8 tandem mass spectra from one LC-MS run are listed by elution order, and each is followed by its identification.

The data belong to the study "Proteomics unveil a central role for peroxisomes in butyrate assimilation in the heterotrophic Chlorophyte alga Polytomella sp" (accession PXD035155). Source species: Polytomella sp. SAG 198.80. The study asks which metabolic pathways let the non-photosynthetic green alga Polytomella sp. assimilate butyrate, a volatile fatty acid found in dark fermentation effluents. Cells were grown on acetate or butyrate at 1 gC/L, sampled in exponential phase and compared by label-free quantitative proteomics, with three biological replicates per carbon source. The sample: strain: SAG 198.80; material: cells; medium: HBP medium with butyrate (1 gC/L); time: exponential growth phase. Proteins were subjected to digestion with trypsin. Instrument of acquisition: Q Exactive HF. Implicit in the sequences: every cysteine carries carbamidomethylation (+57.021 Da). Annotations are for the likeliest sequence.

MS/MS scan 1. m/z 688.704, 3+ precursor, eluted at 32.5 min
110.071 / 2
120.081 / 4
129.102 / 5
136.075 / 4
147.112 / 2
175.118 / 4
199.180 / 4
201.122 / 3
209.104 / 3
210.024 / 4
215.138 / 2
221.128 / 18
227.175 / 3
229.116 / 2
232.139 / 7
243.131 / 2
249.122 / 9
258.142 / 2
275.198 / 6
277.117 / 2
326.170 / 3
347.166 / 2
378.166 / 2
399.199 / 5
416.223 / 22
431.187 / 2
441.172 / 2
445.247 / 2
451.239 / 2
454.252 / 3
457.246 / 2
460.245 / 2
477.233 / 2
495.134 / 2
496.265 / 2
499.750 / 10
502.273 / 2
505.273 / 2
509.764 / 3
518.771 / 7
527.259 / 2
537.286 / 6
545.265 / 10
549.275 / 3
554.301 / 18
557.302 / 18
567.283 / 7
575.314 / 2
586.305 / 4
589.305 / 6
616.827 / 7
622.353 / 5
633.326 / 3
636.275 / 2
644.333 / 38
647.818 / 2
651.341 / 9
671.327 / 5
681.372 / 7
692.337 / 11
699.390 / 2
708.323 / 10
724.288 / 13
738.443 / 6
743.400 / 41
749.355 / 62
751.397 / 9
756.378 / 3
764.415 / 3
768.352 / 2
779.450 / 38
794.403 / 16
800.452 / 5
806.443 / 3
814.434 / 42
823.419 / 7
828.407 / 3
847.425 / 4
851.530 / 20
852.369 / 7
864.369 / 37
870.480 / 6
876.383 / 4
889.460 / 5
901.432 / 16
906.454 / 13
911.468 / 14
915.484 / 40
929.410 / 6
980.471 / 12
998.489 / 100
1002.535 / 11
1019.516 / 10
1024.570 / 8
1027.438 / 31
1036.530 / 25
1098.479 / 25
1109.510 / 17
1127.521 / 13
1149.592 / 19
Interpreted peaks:
175.118: y1
232.139: y2
347.166: y3
460.245: y4
557.302: y5
644.333: y6
743.400: y7
814.434: y8
915.484: y9
209.104: b2
451.239: b4
806.443: b7
454.252: b8^2
1036.530: b9
518.771: b9^2
575.314: b10^2
445.247: b8-H2O^2
1019.516: b9-NH3
509.764: b9-H2O^2
616.827: b11-H2O^2
258.142: int. AVS
326.170: int. PLD
110.071: imm H
Best hit: AHNKLELTELTAVSPLDGR, 0.99
Modified residues: none
Explained intensity: 26%
From protein: Adenylosuccinate lyase (PPAR00522_LOCUS1278, A0A7S0Y9W8)
Location: 54-72

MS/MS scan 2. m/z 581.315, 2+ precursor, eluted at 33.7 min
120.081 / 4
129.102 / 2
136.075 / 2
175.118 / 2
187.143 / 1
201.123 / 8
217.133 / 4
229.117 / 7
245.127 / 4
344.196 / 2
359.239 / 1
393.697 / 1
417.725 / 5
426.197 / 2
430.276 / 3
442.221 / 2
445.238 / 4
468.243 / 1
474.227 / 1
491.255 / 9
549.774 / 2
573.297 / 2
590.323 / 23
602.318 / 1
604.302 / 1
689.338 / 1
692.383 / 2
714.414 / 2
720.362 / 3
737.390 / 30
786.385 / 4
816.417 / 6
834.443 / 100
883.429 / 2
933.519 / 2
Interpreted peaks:
175.118: y1
491.255: y4
590.323: y5
737.390: y6
834.443: y7
417.725: y7^2
933.519: y8
229.117: b2
474.227: y4-NH3
573.297: y5-NH3
720.362: y6-NH3
201.123: a2
217.133: int. PF-CO
245.127: int. PF
344.196: int. VPF
120.081: imm F
Best hit: DLVPFVTQSR, 0.99
Modified residues: none
Explained intensity: 84%
From protein: 3-hydroxyacyl-CoA dehydrogenase (PPAR00522_LOCUS4198, A0A7S0UTE4)
Location: 603-612

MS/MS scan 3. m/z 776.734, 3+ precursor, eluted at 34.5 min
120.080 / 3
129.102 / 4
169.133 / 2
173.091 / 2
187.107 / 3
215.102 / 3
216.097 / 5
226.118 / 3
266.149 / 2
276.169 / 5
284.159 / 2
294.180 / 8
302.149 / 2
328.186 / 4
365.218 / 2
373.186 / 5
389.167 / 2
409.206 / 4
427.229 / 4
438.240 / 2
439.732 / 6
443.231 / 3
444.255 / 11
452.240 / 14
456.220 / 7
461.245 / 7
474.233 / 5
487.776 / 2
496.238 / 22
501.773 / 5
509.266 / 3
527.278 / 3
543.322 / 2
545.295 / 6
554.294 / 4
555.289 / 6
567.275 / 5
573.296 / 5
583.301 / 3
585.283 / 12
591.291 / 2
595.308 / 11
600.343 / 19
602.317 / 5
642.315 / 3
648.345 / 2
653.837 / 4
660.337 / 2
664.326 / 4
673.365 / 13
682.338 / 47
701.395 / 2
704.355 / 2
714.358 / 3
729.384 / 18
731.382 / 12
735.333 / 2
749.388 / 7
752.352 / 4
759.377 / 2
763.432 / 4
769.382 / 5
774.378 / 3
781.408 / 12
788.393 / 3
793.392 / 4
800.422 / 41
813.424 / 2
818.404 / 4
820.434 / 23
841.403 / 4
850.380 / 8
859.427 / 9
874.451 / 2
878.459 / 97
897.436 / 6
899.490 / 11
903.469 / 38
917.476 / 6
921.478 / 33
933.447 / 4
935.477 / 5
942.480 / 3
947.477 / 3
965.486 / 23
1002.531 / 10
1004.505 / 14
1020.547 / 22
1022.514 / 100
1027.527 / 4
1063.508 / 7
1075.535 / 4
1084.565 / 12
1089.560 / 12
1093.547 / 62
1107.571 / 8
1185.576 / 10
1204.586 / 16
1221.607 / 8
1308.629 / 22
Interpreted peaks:
294.180: y2
409.206: y3
496.238: y4
595.308: y5
682.338: y6
781.408: y7
878.459: y8
439.732: y8^2
965.486: y9
1022.514: y10
1093.547: y11
1221.607: y12
1308.629: y13
704.355: y14^2
173.091: b2
673.365: b6
820.434: b7
921.478: b8
461.245: b8^2
1020.547: b9
1107.571: b10
554.294: b10^2
653.837: b12^2
129.102: y1-H2O
276.169: y2-H2O
664.326: y6-H2O
947.477: y9-H2O
1004.505: y10-H2O
1075.535: y11-H2O
1204.586: y12-NH3
302.149: b3-H2O
903.469: b8-H2O
452.240: b8-H2O^2
1002.531: b9-H2O
501.773: b9-H2O^2
1089.560: b10-H2O
545.295: b10-H2O^2
187.107: int. VS
216.097: int. SQ
226.118: int. PQ
266.149: int. SPV-H2O
284.159: int. SPV
373.186: int. PQF
389.167: int. SVSD
474.233: int. PQFT
573.296: int. PQFTV
585.283: int. PVSVSD
660.337: int. PQFTVS
120.080: imm F
Best hit: ATFKPQFTVSQAGSPVSVSDFK, 0.99
Modified residues: none
Explained intensity: 71%
From protein: Alpha-glucan water dikinase-like N-terminal Ig-like domain-containing protein (PPAR00522_LOCUS14156, A0A7S0V7M8)
Location: 78-99

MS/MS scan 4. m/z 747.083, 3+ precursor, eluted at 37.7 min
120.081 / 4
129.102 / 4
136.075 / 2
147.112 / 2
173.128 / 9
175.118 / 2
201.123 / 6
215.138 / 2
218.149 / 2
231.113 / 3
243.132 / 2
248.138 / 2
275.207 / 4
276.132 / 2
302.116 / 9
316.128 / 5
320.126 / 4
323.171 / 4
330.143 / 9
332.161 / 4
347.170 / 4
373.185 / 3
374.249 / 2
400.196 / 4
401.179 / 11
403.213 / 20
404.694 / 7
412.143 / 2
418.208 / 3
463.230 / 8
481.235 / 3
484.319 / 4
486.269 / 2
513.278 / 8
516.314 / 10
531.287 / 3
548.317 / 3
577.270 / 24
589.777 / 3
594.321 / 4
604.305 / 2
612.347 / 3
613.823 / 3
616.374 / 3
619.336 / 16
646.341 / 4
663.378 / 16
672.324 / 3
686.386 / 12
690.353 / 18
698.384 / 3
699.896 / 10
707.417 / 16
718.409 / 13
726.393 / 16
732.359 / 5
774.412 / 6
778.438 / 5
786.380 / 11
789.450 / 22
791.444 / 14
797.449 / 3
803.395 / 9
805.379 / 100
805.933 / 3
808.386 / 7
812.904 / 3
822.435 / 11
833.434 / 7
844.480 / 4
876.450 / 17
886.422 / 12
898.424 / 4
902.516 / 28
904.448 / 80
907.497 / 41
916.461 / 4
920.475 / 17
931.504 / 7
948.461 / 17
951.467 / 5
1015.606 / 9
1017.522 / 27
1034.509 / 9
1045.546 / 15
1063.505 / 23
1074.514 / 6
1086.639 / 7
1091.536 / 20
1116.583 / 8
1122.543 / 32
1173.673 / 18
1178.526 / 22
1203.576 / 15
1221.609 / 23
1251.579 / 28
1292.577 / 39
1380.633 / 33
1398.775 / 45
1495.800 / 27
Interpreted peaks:
147.112: y1
275.207: y2
619.336: y6
718.409: y7
789.450: y8
902.516: y9
1015.606: y10
1086.639: y11
1173.673: y12
1398.775: y14
699.896: y14^2
276.132: b2
347.170: b3
418.208: b4
531.287: b5
129.102: y1-H2O
330.143: b3-NH3
400.196: b4-H2O
401.179: b4-NH3
513.278: b5-H2O
612.347: b6-H2O
726.393: b7-H2O
920.475: b9-H2O
248.138: a2
323.171: int. PPQ
481.235: int. PPQSA
594.321: int. PPQSAI
120.081: imm F
Best hit: QFAAIVNPPQSAILAVGATDKK, 0.99
Modified residues: none
Explained intensity: 23%
From protein: Acetyltransferase component of pyruvate dehydrogenase complex (PPAR00522_LOCUS18700, A0A7S0YMC2)
Location: 537-558
Apparently also in the isolation window: SIMVWEIEEGNEDYAVAKR (3+), giving y1 175.118, b2 201.123, b3 332.161, y3 374.249, y6 707.417, y7 822.435, y10 1122.543, y11 1251.579, y12 1380.633

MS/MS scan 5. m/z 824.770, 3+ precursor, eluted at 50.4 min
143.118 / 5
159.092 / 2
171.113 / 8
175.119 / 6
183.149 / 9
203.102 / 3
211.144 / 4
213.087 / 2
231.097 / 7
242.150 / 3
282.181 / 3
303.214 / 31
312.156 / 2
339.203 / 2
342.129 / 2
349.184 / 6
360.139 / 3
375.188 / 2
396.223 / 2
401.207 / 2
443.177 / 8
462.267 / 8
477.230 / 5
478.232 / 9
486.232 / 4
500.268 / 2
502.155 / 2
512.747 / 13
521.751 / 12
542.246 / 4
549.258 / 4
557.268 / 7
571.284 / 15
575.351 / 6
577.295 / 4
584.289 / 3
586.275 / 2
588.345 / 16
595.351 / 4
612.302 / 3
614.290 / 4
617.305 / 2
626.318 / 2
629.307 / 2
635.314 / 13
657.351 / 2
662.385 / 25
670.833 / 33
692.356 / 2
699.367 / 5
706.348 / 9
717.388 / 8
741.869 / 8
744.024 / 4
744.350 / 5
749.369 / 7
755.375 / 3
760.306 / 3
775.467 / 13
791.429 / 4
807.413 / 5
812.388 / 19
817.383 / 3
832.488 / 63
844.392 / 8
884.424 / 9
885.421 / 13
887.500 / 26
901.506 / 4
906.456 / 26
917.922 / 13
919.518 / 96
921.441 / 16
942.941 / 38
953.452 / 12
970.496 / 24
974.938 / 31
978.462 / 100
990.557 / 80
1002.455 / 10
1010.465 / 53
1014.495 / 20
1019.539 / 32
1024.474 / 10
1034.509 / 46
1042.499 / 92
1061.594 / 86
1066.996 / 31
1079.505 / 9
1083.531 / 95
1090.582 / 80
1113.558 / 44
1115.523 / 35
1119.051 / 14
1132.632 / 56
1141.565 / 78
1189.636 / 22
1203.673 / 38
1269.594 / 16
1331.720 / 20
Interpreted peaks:
175.119: y1
349.184: y3
462.267: y4
575.351: y5
662.385: y6
775.467: y7
832.488: y8
919.518: y9
990.557: y10
1061.594: y11
1132.632: y12
1203.673: y13
1331.720: y14
595.351: b5
884.424: b7
486.232: b8^2
1042.499: b9
521.751: b9^2
1141.565: b10
571.284: b10^2
635.314: b11^2
670.833: b12^2
706.348: b13^2
741.869: b14^2
901.506: y9-H2O
953.452: b8-H2O
477.230: b8-H2O^2
1024.474: b9-H2O
512.747: b9-H2O^2
626.318: b11-H2O^2
812.388: b16-NH3^2
143.118: int. AV-CO
171.113: int. AV
213.087: int. PD
Best hit: LLRPDCESAVQAAAASGLSLLSSR, 0.99
Modified residues: only the fixed ones
Explained intensity: 46%
From protein: SAM domain-containing protein (PPAR00522_LOCUS8992, A0A7S0UYY4)
Location: 203-226

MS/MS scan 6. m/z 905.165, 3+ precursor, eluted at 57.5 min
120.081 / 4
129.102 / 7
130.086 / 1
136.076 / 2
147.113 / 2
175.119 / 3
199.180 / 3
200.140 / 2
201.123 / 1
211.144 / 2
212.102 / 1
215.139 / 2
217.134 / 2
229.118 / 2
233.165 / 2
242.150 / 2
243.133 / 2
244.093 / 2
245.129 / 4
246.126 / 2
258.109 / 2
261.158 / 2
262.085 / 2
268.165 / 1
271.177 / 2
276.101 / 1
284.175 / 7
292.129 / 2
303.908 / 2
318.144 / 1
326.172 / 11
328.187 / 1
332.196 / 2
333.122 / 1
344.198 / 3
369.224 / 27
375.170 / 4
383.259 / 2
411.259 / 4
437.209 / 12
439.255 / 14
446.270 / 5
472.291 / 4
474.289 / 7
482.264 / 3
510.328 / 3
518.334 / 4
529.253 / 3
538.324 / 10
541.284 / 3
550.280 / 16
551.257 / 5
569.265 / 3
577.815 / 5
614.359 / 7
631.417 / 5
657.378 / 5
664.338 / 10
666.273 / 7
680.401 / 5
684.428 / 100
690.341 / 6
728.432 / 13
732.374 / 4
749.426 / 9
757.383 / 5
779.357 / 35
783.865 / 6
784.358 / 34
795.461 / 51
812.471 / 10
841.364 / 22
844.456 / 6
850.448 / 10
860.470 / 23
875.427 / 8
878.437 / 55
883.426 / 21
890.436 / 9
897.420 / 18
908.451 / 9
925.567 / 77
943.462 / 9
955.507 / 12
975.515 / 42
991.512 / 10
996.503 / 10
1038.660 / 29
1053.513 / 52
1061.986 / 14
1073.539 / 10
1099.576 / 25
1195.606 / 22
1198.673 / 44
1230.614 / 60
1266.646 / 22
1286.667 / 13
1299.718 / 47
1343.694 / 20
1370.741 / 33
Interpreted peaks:
147.113: y1
474.289: y4
684.428: y6
812.471: y7
925.567: y8
1038.660: y9
1198.673: y10
1299.718: y11
1370.741: y12
271.177: b3
614.359: b6
1099.576: b12
1230.614: b13
1343.694: b14
129.102: y1-H2O
130.086: y1-NH3
795.461: y7-NH3
541.284: b12-H2O^2
276.101: int. SGM
333.122: int. ATC
472.291: int. KPFV
120.081: imm F
Best hit: AAKPFVNGGLSGMLATCIIQPIDLVK, 0.90
Modified residues: only the fixed ones
Explained intensity: 42%
From protein: Uncharacterized protein (PPAR00522_LOCUS8147, A0A6U0UXS4)
Location: 13-38

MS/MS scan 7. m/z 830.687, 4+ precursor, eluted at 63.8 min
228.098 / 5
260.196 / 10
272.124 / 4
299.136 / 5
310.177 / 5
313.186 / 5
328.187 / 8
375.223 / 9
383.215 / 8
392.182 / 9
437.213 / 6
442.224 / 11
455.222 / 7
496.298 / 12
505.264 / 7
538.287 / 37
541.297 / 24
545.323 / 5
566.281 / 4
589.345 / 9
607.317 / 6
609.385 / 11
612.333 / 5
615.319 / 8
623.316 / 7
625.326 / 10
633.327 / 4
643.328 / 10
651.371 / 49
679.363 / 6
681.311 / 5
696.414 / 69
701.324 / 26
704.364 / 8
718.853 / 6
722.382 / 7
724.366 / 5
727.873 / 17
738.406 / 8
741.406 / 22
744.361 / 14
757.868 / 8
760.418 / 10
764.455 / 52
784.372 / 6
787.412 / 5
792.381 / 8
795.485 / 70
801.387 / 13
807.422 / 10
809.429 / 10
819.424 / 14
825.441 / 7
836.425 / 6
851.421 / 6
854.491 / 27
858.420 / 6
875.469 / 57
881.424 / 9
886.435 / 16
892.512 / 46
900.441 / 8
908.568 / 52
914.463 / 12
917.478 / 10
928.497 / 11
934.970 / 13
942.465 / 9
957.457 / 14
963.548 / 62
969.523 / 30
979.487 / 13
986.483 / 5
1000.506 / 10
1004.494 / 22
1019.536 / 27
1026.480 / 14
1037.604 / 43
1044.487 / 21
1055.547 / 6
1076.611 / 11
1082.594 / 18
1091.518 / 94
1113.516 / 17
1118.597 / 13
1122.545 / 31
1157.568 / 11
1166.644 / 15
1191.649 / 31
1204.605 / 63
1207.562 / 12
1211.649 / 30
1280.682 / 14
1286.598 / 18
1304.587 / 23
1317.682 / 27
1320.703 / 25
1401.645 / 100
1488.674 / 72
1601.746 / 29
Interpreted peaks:
260.196: y2
375.223: y3
538.287: y4
651.371: y5
764.455: y6
892.512: y7
963.548: y8
1191.649: y10
1320.703: y11
1000.506: b20^2
1122.545: b22^2
228.098: b3-H2O
299.136: b4-H2O
455.222: b6-H2O
625.326: b8-H2O
738.406: b9-H2O
825.441: b10-H2O
934.970: b19-H2O^2
313.186: int. LAQ
392.182: int. DIY
505.264: int. LIYD
566.281: int. PPPHH
681.311: int. PPPHHD
Best hit: GSTAGVGLISPPPHHDIYSIEDLAQLIYDLK, 0.90
Modified residues: none
Explained intensity: 23%

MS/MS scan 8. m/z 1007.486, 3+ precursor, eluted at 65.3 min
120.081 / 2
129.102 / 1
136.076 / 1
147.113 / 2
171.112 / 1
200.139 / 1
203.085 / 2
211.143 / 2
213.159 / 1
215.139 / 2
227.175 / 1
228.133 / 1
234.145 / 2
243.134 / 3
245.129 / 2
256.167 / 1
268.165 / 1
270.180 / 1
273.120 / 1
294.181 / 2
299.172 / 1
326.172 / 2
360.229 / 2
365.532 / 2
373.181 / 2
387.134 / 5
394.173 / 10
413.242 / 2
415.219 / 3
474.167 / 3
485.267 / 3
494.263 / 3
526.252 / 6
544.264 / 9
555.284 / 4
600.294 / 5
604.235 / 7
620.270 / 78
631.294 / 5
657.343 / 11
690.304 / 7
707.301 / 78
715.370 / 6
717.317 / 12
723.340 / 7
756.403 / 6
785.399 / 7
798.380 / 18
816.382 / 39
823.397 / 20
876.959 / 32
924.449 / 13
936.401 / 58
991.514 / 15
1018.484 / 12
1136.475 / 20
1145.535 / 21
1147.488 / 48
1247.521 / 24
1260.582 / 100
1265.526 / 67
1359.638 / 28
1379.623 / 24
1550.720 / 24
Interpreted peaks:
147.113: y1
234.145: y2
394.173: y3
620.270: y5
707.301: y6
936.401: y8
1136.475: y10
1265.526: y11
203.085: b2
604.235: b6
717.317: b7
816.382: b8
1147.488: b11
1260.582: b12
1359.638: b13
129.102: y1-H2O
1247.521: y11-H2O
798.380: b8-H2O
171.112: int. IG
213.159: int. LV
215.139: int. EI-CO
227.175: int. LI
243.134: int. EI
270.180: int. VIG
273.120: int. SGQ
299.172: int. GQL
387.134: int. PEC
415.219: int. LVSD
Best hit: AMESGQLVSDEIVIGLIEEATQSPECSK, 0.99
Modified residues: only the fixed ones
Explained intensity: 70%
From protein: adenylate kinase (PPAR00522_LOCUS13274, A0A7S0V1Q0)
Location: 80-107